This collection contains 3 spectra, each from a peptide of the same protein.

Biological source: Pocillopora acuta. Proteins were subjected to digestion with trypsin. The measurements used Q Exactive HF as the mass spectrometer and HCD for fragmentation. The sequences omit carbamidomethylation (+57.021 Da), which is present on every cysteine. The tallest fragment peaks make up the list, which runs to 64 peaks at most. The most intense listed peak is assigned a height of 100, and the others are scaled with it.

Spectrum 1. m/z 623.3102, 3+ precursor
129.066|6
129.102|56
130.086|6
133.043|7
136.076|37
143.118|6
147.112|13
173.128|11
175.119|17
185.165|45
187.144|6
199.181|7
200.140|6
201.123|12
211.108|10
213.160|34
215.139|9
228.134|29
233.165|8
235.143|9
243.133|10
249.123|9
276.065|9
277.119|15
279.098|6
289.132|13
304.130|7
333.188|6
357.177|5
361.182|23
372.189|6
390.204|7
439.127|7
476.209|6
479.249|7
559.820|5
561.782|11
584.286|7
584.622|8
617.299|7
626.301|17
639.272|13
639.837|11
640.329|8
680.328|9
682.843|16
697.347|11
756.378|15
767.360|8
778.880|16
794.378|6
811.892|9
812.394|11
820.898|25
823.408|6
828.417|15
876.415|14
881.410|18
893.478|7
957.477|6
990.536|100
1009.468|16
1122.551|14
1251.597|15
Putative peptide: VQEFIELQNKYDGER (confidence 99%)
Marked peaks:
129.066|6 ?
129.102|56 ?
130.086|6 ?
133.043|7 ?
136.076|37 imm Y
143.118|6 ?
147.112|13 ?
173.128|11 ?
175.119|17 y1
185.165|45 ?
187.144|6 ?
199.181|7 ?
200.140|6 a2
201.123|12 ?
211.108|10 b2-NH3
213.160|34 ?
215.139|9 ?
228.134|29 b2
233.165|8 ?
235.143|9 ?
243.133|10 ?
249.123|9 ?
276.065|9 ?
277.119|15 ?
279.098|6 ?
289.132|13 ?
304.130|7 ?
333.188|6 ?
357.177|5 b3
361.182|23 y3
372.189|6 int(EFI-H2O)
390.204|7 int(EFI)
439.127|7 ?
476.209|6 y4
479.249|7 ?
559.820|5 ?
561.782|11 y9 2+
584.286|7 ?
584.622|8 ?
617.299|7 ?
626.301|17 y10 2+
639.272|13 y5
639.837|11 ?
640.329|8 ?
680.328|9 ?
682.843|16 y11 2+
697.347|11 ?
756.378|15 y12 2+
767.360|8 ?
778.880|16 ?
794.378|6 ?
811.892|9 y13-H2O 2+
812.394|11 y13-H2O 2+ 13C
820.898|25 y13 2+
823.408|6 ?
828.417|15 ?
876.415|14 y14-NH3 2+
881.410|18 y7
893.478|7 ?
957.477|6 ?
990.536|100 ?
1009.468|16 y8
1122.551|14 y9
1251.597|15 y10

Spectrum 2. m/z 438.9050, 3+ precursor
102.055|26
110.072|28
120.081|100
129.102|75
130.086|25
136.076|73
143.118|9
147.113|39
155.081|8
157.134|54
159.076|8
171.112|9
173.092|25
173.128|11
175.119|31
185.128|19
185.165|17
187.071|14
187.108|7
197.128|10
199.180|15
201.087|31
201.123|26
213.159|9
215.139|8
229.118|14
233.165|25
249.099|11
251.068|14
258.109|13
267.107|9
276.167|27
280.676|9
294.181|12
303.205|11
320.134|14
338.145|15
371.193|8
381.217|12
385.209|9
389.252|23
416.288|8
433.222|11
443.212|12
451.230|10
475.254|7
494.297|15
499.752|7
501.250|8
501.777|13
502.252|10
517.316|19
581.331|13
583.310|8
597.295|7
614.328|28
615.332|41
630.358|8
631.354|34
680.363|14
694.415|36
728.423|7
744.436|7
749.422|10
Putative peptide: AELGEALNQITR (confidence 99%)
Marked peaks:
102.055|26 imm E
110.072|28 ?
120.081|100 ?
129.102|75 ?
130.086|25 ?
136.076|73 ?
143.118|9 ?
147.113|39 ?
155.081|8 ?
157.134|54 ?
159.076|8 ?
171.112|9 ?
173.092|25 a2
173.128|11 ?
175.119|31 y1
185.128|19 ?
185.165|17 ?
187.071|14 ?
187.108|7 ?
197.128|10 ?
199.180|15 ?
201.087|31 b2
201.123|26 ?
213.159|9 ?
215.139|8 ?
229.118|14 ?
233.165|25 ?
249.099|11 ?
251.068|14 ?
258.109|13 ?
267.107|9 ?
276.167|27 y2
280.676|9 ?
294.181|12 ?
303.205|11 ?
320.134|14 ?
338.145|15 ?
371.193|8 b4
381.217|12 ?
385.209|9 ?
389.252|23 y3
416.288|8 ?
433.222|11 ?
443.212|12 ?
451.230|10 ?
475.254|7 ?
494.297|15 ?
499.752|7 ?
501.250|8 ?
501.777|13 ?
502.252|10 ?
517.316|19 ?
581.331|13 ?
583.310|8 ?
597.295|7 ?
614.328|28 y5-NH3
615.332|41 ?
630.358|8 ?
631.354|34 y5
680.363|14 ?
694.415|36 ?
728.423|7 ?
744.436|7 y6
749.422|10 ?

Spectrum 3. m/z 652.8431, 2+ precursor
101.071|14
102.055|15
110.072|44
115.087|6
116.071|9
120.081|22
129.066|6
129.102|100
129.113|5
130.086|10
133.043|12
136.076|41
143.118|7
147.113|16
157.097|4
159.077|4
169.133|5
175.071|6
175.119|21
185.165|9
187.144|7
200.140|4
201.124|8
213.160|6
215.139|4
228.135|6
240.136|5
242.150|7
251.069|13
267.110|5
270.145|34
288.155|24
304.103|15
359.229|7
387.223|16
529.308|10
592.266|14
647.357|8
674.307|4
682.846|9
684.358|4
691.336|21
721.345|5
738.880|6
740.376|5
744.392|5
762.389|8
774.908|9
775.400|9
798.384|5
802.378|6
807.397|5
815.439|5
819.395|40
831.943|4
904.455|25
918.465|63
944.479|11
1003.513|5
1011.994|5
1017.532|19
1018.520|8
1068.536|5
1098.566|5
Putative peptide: SSLVVQVNSSER (confidence 99%)
Marked peaks:
101.071|14 imm Q
102.055|15 imm E
110.072|44 ?
115.087|6 ?
116.071|9 ?
120.081|22 ?
129.066|6 ?
129.102|100 ?
129.113|5 imm R
130.086|10 ?
133.043|12 ?
136.076|41 ?
143.118|7 ?
147.113|16 ?
157.097|4 ?
159.077|4 ?
169.133|5 ?
175.071|6 b2
175.119|21 y1
185.165|9 ?
187.144|7 ?
200.140|4 ?
201.124|8 ?
213.160|6 ?
215.139|4 ?
228.135|6 ?
240.136|5 ?
242.150|7 ?
251.069|13 ?
267.110|5 ?
270.145|34 b3-H2O
288.155|24 b3
304.103|15 ?
359.229|7 a4
387.223|16 b4
529.308|10 ?
592.266|14 y5
647.357|8 ?
674.307|4 y6-NH3
682.846|9 ?
684.358|4 ?
691.336|21 y6
721.345|5 ?
738.880|6 ?
740.376|5 ?
744.392|5 ?
762.389|8 ?
774.908|9 ?
775.400|9 ?
798.384|5 ?
802.378|6 ?
807.397|5 ?
815.439|5 ?
819.395|40 y7
831.943|4 ?
904.455|25 ?
918.465|63 y8
944.479|11 ?
1003.513|5 ?
1011.994|5 ?
1017.532|19 y9
1018.520|8 ?
1068.536|5 ?
1098.566|5 ?

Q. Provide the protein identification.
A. Rootletin-like coiled-coil domain-containing protein (pdam_00009995, A0A3M6V0K0, Pocillopora damicornis).